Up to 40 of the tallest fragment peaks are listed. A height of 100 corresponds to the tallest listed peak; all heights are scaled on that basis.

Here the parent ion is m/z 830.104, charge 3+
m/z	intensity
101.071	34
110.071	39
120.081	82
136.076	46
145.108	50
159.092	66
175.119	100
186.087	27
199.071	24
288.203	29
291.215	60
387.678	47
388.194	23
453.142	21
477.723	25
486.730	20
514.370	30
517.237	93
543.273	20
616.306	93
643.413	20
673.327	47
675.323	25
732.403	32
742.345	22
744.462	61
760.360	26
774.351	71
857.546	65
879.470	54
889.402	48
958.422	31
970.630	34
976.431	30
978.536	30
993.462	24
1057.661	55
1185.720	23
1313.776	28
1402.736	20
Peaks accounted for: 175.119 [y1 +R], 288.203 [y2 +L], 514.370 [y4 +LI], 643.413 [y5 +E], 744.462 [y6 +T], 857.546 [y7 +L], 970.630 [y8 +L], 1057.661 [y9 +S], 1185.720 [y10 +Q], 1313.776 [y12 +GA], 388.194 [b2 +[iTRAQ4plex]-NE], 517.237 [b3 +E], 616.306 [b4 +V], 673.327 [b5 +G], 760.360 [b6 +S], 889.402 [b7 +E], 976.431 [b8 +S], 742.345 [b6-H2O], 958.422 [b8-H2O], 186.087 [int. QG], 101.071 [imm Q], 145.108 [whole tag]
Top candidate: [iTRAQ4plex]-NEEVGSESAQGAQSLLTELILR (0.99)
Calculated mass: 2487.2938 Da; Bond coverage: 17 of 21; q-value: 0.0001; Order not fixed by the main ion series: N1-E2, A9-Q10, G11-A12

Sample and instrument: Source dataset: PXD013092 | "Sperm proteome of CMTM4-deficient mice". The biological material was derived from Mus musculus. Recorded for this sample: material: sperm; itraq mix: Cmtm4 knockout and wild type. Cleavage enzyme: trypsin. The measurements were made on Q Exactive.